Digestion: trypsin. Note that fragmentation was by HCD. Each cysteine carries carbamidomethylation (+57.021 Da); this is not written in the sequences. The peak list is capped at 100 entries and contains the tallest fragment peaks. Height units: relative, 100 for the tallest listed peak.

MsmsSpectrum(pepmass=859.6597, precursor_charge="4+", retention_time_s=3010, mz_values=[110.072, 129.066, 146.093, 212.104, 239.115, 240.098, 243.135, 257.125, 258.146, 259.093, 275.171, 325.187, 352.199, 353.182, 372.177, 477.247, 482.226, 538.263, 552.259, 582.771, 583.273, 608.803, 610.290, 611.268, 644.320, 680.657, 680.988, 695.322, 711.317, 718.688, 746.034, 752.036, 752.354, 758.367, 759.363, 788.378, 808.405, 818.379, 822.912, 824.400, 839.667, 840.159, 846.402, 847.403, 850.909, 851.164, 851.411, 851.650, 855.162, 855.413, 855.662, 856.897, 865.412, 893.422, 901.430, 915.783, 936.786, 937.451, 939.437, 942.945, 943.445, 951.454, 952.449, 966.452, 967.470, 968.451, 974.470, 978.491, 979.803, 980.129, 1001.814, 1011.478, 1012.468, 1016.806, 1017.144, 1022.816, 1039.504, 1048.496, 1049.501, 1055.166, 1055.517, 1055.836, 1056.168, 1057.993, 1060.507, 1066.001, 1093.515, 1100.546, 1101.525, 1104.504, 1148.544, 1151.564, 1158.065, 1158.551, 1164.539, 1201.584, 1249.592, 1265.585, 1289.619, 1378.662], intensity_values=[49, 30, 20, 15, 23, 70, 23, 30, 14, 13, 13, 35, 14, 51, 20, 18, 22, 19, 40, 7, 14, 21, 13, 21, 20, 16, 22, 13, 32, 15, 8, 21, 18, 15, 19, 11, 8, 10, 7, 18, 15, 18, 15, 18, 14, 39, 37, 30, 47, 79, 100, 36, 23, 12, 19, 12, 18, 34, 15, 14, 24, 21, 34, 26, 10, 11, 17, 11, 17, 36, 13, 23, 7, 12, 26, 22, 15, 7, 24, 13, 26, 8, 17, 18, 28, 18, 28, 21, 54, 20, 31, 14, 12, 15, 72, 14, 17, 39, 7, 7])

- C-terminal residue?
  Lysine (K).

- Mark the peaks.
  275.171 (y2); 477.247 (y4); 711.317 (y6); 824.400 (y7); 939.437 (y8); 1164.539 (y10); 582.771 (y10++); 1265.585 (y11); 1378.662 (y12); 758.367 (y13++); 951.454 (y17++); 1066.001 (y19++); 1101.525 (y20++); 1158.065 (y21++); 936.786 (y25+++); 979.803 (y26+++); 1022.816 (y27+++); 1060.507 (y28+++); 257.125 (b2); 258.146 (y2-NH3); 1100.546 (y10-CH4SO); 1201.584 (y11-CH4SO); 942.945 (y17-NH3++); 239.115 (b2-H2O); 240.098 (b2-NH3); 352.199 (b3-H2O); 353.182 (b3-NH3); 482.226 (b4-NH3); 610.290 (b5-H2O); 611.268 (b5-NH3); 966.452 (b8-H2O); 1104.504 (b9-NH3); 552.259 (b9-H2O++); 608.803 (b10-H2O++); 644.320 (b11-H2O++); 759.363 (b13-NH3++); 851.411 (b15-H2O++); 952.449 (b17-NH3++); 855.162 (p-H2O++++); 855.413 (p-NH3++++); 243.135 (internal IE); 259.093 (internal EE); 372.177 (internal IEE); 110.072 (imm. H); 855.662 (p-NH3++++ isotope); 943.445 (y17-NH3++ isotope); 980.129 (y26+++ isotope)

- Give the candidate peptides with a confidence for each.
  QQIEELENHLATQANNSHITPQDLSM(+15.99)AMQK [0.85] / QQIEELENHLATQANNSHITPQDLSMAM(+15.99)QK [0.15]

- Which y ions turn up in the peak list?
  y2, y4, y6, y7, y8, y10, y11, y12, y13, y17, y19, y20, y21, y25, y26, y27 and y28.